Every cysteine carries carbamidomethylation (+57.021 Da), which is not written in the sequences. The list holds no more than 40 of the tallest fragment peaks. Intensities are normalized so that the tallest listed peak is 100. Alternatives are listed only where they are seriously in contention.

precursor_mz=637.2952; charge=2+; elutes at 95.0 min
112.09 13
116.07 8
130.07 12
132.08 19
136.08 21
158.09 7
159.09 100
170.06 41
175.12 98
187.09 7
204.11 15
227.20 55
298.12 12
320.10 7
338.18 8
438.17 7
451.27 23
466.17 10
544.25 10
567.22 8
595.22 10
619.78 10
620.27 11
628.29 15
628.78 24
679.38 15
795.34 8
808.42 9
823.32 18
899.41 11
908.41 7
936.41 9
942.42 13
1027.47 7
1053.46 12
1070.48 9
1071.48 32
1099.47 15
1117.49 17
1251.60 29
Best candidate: WQEEVELYR + a sodium ion in place of a proton (+21.982 Da) (site open)
Reliability: 0.90
Taxon: Canis lupus | Precursor neutral mass: 1272.576 Da
Peak identities: 175.12 is y1 +R, 338.18 is y2 +Y, 451.27 is y3 +L, 679.38 is y5 +VE, 808.42 is y6 +E, 544.25 is y8++ +QE(na), 466.17 is b3 +WQE(na), 595.22 is b4 +E, 823.32 is b6 +VE, 936.41 is b7 +L, 1099.47 is b8 +Y, 158.09 is y1-NH3, 942.42 is y7-NH3, 1070.48 is y8-NH3, 298.12 is b2-NH3, 438.17 is a3, 567.22 is a4, 908.41 is a7, 1071.48 is a8, 628.29 is precursor-H2O++, 628.78 is precursor-NH3++, 112.09 is imm. R-NH3, 136.08 is imm. Y, 159.09 is imm. W

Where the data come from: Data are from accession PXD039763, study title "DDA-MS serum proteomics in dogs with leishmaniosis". Source organism: Canis lupus familiaris. Conditions of this sample: material: serum; extract: SCX elution 100 mM NH4HCO3. Digest: trypsin. These spectra were measured on Q Exactive.